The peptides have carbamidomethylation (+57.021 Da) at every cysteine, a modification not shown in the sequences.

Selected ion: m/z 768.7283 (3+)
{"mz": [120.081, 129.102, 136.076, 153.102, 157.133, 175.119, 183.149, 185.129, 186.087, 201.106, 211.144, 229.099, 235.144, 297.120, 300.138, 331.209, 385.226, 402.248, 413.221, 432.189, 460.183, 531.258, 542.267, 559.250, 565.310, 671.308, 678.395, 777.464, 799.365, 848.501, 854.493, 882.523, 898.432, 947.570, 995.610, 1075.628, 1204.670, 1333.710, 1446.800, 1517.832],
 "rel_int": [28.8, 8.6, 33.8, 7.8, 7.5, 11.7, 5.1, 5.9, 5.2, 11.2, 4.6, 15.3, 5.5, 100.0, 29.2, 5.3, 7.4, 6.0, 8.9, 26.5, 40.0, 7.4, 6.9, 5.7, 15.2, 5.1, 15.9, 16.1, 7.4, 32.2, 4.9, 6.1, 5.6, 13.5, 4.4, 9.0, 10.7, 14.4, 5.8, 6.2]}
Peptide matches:
#1 [Gln->pyro-Glu]-QGQYVPMAIEEQVAVIYAGVR 99%
Modifications: cyclisation to pyroglutamate on the N-terminus | Calculated mass: 2303.1620 Da | Intensity explained: 83% | Backbone bonds with an ion: 16 of 20 | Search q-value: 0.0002 | Precursor neutral mass: 2303.163 Da | Residues whose order the peaks leave open: Q1-Q3, P6-M7, G19-V20
Peak assignments:
imm. Y 136.076
internal AI-CO 157.133
y1 175.119
internal AI 185.129
internal GQ 186.087
internal PM-CO 201.106
internal PM 229.099
b3 297.120
internal PMA 300.138
y3 331.209
y4 402.248
internal PMAI 413.221
a4 432.189
b4 460.183
a5 531.258
internal PMAIE 542.267
b5 559.250
y5 565.310
internal PMAIEE 671.308
y6 678.395
y7 777.464
y8 848.501
y9 947.570
y10 1075.628
y11 1204.670
y12 1333.710
y13 1446.800
y14 1517.832

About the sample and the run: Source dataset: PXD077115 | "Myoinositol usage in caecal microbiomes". Organism(s): Gallus gallus. Experimental condition: material: enrichment culture cell pellet from caecal digesta; treatment: 13C-labelled myo-inositol, 1 mM; dose: 1 mM; time: 8 hour incubation; medium: anaerobic minimal medium, 39 °C. The protease here was trypsin. Acquired on Q Exactive HF with HCD.